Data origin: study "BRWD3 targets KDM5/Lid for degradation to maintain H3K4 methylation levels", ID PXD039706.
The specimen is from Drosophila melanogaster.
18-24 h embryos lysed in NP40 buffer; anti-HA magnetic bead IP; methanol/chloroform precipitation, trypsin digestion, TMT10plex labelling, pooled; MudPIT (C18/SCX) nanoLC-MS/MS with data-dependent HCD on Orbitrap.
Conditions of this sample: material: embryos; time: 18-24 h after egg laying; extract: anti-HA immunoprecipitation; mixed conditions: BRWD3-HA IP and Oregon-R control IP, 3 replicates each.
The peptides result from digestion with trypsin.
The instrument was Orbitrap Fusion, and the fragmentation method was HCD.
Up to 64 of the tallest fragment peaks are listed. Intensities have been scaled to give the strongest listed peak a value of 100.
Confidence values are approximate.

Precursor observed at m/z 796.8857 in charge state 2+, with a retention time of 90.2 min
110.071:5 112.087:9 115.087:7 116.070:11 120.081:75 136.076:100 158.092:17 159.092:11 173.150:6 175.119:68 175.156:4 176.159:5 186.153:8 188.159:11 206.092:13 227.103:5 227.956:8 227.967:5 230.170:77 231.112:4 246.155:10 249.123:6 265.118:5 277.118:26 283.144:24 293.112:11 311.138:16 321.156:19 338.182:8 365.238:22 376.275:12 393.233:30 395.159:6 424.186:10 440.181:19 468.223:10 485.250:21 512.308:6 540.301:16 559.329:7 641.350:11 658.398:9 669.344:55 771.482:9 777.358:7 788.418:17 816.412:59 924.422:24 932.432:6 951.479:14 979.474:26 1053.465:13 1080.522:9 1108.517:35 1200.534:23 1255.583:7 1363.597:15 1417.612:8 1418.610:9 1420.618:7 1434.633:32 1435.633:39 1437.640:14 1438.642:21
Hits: {"[TMT6plex]-YFEFYEFYR": 0.99}
Share of listed intensity explained: 74% | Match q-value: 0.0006
Labelled peaks:
112.087,imm R-NH3
120.081,imm F
136.076,imm Y
158.092,y1-NH3
175.119,y1
230.170,intact tag
249.123,internal FE-CO
265.118,internal YE-CO
277.118,internal FE
283.144,internal FY-CO
293.112,internal YE
311.138,internal FY
321.156,y2-NH3
338.182,y2
365.238,a1
393.233,b1
424.186,internal FEF
440.181,internal EFY
468.223,y3-NH3
485.250,y3
512.308,a2
540.301,b2
641.350,a3
669.344,b3
777.358,y5
788.418,a4
816.412,b4
924.422,y6
951.479,a5
979.474,b5
1053.465,y7
1080.522,a6
1108.517,b6
1200.534,y8
1255.583,b7